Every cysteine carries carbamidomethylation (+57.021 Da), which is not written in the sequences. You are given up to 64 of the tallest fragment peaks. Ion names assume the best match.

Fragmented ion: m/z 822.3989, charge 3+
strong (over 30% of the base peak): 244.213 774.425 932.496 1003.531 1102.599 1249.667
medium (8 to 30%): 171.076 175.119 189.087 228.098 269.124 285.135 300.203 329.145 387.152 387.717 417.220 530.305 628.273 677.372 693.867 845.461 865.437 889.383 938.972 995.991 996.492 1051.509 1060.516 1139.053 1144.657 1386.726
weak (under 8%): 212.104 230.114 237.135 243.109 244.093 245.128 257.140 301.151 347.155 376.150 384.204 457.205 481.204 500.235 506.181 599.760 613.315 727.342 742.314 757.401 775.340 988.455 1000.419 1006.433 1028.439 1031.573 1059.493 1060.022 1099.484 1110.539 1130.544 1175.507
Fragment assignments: y6 774.43, y9 1003.53, y10 1102.60, y11 1249.67, y8 932.50, y12 1386.73, b2 189.09, y17²⁺ isotope 996.49, y6²⁺ 387.72, b3-H2O 228.10, y7 845.46, y17²⁺ 995.99, b2-H2O 171.08, y20²⁺ 1139.05, y12²⁺ 693.87, y18-NH3²⁺ 1051.51, y1 175.12, y5 677.37, y16²⁺ 938.97, b4-H2O 329.15, y3 417.22, int. HF 285.14, y18²⁺ isotope 1060.52, y15²⁺ 865.44, y4 530.31, b11-H2O²⁺ 599.76, int. TQ 230.11, b4 347.16, int. DEVH 481.20, y6-NH3 757.40, int. VHF 384.20, int. QN 243.11, y20-NH3²⁺ 1130.54, b5-H2O 457.21, int. TQ-H2O 212.10, y4-NH3²⁺ 257.14, int. PF 245.13, y19²⁺ 1110.54, y18²⁺ 1060.02, int. VH 237.14
Peptide: STGTQNFDEVHFVASAPFINQR [confident, 99%]
Modifications: none
Intensity explained: 80%
Bonds covered: 17 of 21
Neutral mass: 2464.175 Da
Order not fixed by the main ion series: S1-T2, D8-V10, N20-Q21

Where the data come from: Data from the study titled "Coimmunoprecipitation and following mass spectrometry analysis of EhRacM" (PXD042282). The material is from Entamoeba histolytica HM-1:IMSS. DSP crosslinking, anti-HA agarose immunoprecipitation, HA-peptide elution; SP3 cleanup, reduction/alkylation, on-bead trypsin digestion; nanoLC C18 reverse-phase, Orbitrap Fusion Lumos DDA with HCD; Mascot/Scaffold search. The sample: strain: HM-1:IMSS; material: trophozoites; genotype: empty vector (pEhEx-HA mock); treatment: DSP crosslinking; medium: BIS medium; extract: anti-HA co-immunoprecipitation eluate. Peptides were generated by digestion with trypsin. The mass spectrometer used for acquisition was Orbitrap Fusion Lumos.